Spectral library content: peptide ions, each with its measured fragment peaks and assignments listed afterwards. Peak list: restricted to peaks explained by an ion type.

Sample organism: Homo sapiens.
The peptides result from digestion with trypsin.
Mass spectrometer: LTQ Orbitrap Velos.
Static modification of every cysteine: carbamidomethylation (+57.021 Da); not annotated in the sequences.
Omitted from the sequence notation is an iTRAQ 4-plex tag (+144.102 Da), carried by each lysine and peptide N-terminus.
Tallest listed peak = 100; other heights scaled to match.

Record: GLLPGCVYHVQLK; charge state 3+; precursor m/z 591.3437
110.071,98.7[H immonium] 133.043,13.8[C(cam) immonium] 136.076,50.0[Y immonium] 145.107,17.8[whole tag] 174.135,7.3[a1]
202.130,25.5[b1] 209.140,14.0[internal-HV-28] 228.134,6.1[internal-VQ] 237.135,15.0[internal-HV] 273.135,9.0[internal-YH-28]
287.220,17.7[a2] 291.215,59.7[y1] 301.129,10.2[internal-YH] 315.113,9.7[internal-PGC] 315.215,26.9[b2]
384.746,9.8[y5^2+] 400.304,14.1[a3] 404.299,31.6[y2] 414.181,6.0[internal-PGCV] 428.299,93.6[b3]
466.279,9.3[y6^2+] 514.348,28.1[y3-18] 515.331,66.6[y3-17] 532.358,50.2[y3] 571.300,24.3[b9^2+]
577.245,12.7[internal-PGCVY] 582.374,20.4[b5] 595.828,7.2[y8^2+] 620.836,6.2[b10^2+] 624.335,11.2[y9^2+]
631.427,100.0[y4] 672.864,65.3[y10^2+] 684.868,5.6[b11^2+] 714.308,17.2[internal-PGCVYH] 729.406,6.1[y11^2+]
742.404,44.1[b6] 768.486,53.0[y5] 841.472,36.7[b7] 931.548,21.0[y6] 1004.534,19.7[b8]
Certainty: almost certain, 99%